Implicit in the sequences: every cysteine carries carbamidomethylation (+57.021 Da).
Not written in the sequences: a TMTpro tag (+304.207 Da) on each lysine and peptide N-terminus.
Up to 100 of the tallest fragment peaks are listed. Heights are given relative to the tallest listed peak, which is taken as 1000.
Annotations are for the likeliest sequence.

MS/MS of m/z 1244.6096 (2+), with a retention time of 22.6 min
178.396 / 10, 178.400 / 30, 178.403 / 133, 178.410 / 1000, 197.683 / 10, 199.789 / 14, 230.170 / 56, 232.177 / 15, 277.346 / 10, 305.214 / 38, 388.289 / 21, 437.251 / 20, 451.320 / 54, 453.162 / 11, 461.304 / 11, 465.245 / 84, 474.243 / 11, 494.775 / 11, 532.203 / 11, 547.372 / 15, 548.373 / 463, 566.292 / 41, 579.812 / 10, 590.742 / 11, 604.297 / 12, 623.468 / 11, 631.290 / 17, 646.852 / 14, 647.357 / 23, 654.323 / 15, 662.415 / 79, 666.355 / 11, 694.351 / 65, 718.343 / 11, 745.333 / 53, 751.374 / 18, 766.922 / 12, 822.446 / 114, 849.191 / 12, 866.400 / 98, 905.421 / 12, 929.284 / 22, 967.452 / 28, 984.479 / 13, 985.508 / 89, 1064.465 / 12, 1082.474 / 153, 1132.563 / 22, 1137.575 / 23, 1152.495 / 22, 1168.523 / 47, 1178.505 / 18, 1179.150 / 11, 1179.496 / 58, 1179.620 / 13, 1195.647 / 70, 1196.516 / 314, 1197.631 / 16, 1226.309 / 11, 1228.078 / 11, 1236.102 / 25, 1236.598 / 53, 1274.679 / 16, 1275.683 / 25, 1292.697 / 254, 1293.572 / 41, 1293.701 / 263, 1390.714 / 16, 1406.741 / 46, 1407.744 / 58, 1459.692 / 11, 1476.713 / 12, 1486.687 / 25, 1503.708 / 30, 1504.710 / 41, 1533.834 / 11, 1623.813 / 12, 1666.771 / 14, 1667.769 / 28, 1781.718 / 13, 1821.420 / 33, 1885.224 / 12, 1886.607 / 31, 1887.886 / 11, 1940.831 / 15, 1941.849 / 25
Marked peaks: y1 = 451.320; y2 = 548.373; y3 = 662.415; y4 = 822.446; y5 = 985.508; y7 = 1195.647; y8 = 1292.697; y8^2+ = 646.852; y9 = 1406.741; b1 = 465.245; b2 = 566.292; b3 = 694.351; b4 = 751.374; b5 = 866.400; b6 = 967.452; b7 = 1082.474; b8 = 1196.516; b9 = 1293.572; b11 = 1503.708; b12 = 1666.771; b14 = 1940.831; y8-NH3 = 1275.683; b7-H2O = 1064.465; b8-H2O = 1178.505; b8-NH3 = 1179.496; b11-NH3 = 1486.687; a1 = 437.251; a3 = 666.355; a8 = 1168.523; precursor-NH3^2+ = 1236.102; internal PPLYC = 631.290; internal PPLYCN = 745.333; whole tag = 305.214; precursor-NH3^2+ isotope = 1236.598; y8 isotope = 1293.701; y9 isotope = 1407.744; b11 isotope = 1504.710; b14 isotope = 1941.849
Peptide call: CTQGDTDNPPLYCNPK, probability 99%
Molecular formula: C93[13C]14H168N24[15N]4O35S2 | Theoretical neutral mass: 2487.2019 Da | Explained intensity: 61% | Bonds covered: 14 of 15 | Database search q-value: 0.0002 | Protein: Endogenous retroviral envelope protein HEMO (ERVMER34-1, Q9H9K5) | Residues: 352-367 | Measured neutral mass: 2487.205 Da | Stretches of unproven order: P10-L11

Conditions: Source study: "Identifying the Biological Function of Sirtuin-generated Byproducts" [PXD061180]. Species: Homo sapiens. HCT116 NP-40 lysates treated 30 min with 1 mM metabolite or water, heated 48-58 °C, soluble fraction pooled, SP3 trypsin/LysC digestion, TMTpro labelling, basic RP fractionation (12 fractions), nanoLC-MS/MS on Orbitrap Fusion Lumos, HCD MS2. Sample details: strain: HCT116; material: cell lysate; extract: soluble fraction after 48-58 °C heat gradient; multiplexed treatments: water control, O-acetyl-ADP-ribose, ADP-ribose, nicotinamide, NAD, AMP (1 mM each). Protein cleavage by trypsin. Which instrument and fragmentation? Orbitrap Fusion Lumos and HCD.